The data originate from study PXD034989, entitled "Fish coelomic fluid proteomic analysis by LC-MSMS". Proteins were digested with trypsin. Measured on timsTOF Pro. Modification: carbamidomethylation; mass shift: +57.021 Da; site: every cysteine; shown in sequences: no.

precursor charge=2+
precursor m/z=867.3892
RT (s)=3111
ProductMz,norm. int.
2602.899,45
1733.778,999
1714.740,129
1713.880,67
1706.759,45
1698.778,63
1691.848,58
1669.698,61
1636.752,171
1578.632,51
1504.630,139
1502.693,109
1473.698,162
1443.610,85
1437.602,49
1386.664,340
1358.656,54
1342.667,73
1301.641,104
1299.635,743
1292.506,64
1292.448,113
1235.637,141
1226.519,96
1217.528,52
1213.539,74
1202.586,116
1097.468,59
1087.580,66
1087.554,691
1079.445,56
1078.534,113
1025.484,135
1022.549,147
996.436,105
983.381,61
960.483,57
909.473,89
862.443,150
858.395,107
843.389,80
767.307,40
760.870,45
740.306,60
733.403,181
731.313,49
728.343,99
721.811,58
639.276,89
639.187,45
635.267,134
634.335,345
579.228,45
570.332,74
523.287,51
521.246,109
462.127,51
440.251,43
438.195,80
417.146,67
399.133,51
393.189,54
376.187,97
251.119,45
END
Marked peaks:
* 393.19 = y3
* 417.15 = b4-H2O
* 438.20 = PDPQ internal
* 521.25 = y4
* 570.33 = y5-CH4SO
* 634.34 = y5
* 728.34 = y13-H2O++
* 733.40 = y6
* 858.40 = p-H2O++
* 862.44 = y7
* 983.38 = b9-H2O
* 1087.55 = y9
* 1202.59 = y10
* 1213.54 = b11
* 1235.64 = y11-CH4SO
* 1299.64 = y11
* 1386.66 = y12
* 1473.70 = y13
* 1733.78 = p
Best match: EMSSPDPQEVLQAM(+15.99)R
Conf.: confident
PTMs: oxidation on M14
Molecular formula: C70H116N20O27S2
Error: -7.0 ppm
Bond coverage: 10 of 14
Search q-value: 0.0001
Probable co-eluting peptide: VEFMETEDICSSASK (2+, m/z 866.87): b3 376.19, y6 639.28, y11 1226.52, y13 1504.63